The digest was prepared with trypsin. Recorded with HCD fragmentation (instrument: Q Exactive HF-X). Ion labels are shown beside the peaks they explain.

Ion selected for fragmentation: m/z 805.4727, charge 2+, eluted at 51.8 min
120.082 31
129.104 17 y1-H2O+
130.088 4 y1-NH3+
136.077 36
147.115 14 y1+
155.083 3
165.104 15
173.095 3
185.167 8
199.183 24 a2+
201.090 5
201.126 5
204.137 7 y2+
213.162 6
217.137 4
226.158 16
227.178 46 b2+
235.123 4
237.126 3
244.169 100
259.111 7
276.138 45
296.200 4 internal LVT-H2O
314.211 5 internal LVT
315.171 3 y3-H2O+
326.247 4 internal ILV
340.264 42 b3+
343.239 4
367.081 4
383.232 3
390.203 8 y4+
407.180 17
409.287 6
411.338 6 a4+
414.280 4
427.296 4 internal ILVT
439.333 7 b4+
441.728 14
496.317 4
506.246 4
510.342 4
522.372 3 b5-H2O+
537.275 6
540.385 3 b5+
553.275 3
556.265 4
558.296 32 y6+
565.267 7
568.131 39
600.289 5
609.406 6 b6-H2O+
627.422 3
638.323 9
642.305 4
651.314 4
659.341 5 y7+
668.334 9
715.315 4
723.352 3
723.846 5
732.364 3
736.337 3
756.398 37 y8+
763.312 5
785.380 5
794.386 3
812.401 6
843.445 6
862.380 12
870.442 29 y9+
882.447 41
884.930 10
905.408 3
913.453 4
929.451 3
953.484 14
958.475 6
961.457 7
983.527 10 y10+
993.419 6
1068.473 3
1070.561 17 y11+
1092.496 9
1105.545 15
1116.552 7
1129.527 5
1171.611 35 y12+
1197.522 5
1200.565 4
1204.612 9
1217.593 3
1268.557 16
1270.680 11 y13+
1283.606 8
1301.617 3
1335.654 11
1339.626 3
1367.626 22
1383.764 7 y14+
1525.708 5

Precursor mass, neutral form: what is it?
Take the m/z, subtract 1.00728, multiply what remains by 2, and you get 1608.931 Da.

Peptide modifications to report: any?
No, there is none to report.

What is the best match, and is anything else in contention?
LILVTSINPTPAGEGK
Chance of being right: 99%
Runners-up: none in contention

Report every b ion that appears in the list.
b2, b3, b4 and b5.

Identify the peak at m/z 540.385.
The peak at m/z 540.385 is assigned to b5+, which represents the first 5 residues (LILVT), charge 1+.

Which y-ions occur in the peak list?
y1, y2, y4, y6, y7, y8, y9, y10, y11, y12, y13 and y14.